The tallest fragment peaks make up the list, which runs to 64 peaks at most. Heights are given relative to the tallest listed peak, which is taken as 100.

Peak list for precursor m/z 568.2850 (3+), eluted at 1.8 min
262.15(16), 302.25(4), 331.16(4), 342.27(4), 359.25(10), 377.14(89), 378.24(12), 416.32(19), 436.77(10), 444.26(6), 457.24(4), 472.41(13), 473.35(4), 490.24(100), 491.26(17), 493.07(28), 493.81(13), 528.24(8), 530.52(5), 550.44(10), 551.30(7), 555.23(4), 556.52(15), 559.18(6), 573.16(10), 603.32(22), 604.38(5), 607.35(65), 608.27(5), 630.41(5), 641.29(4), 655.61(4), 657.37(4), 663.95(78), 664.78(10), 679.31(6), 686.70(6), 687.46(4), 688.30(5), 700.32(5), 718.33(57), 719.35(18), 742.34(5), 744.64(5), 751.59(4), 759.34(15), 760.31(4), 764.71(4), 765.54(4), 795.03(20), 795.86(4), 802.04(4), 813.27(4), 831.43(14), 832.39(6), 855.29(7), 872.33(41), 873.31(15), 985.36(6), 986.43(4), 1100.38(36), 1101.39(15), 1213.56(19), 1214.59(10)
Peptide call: SNELEDALLDLLDSR 0.99
PTMs: none
Theoretical neutral mass: 1701.8421 Da
Mass error: -5.2 ppm
Peak annotations:
262.15 y2
377.14 y3
490.24 y4
603.32 y5
302.25 y5++
718.33 y6
831.43 y7
416.32 y7++
630.41 y11++
751.59 y13++
331.16 b3
444.26 b4
573.16 b5
688.30 b6
759.34 b7
872.33 b8
436.77 b8++
985.36 b9
493.07 b9++
1100.38 b10
1213.56 b11
607.35 b11++
663.95 b12++
700.32 y6-H2O
555.23 b5-H2O
378.24 y3 13C
491.26 y4 13C
604.38 y5 13C
719.35 y6 13C
760.31 b7 13C
832.39 y7 13C
873.31 b8 13C
986.43 b9 13C
1101.39 b10 13C
1214.59 b11 13C

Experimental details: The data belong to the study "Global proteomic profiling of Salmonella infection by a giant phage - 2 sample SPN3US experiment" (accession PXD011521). Enzyme used for proteolysis: trypsin. The experiment used LTQ Orbitrap Velos as its mass spectrometer. Fragment m/z values are accurate only to about 0.5.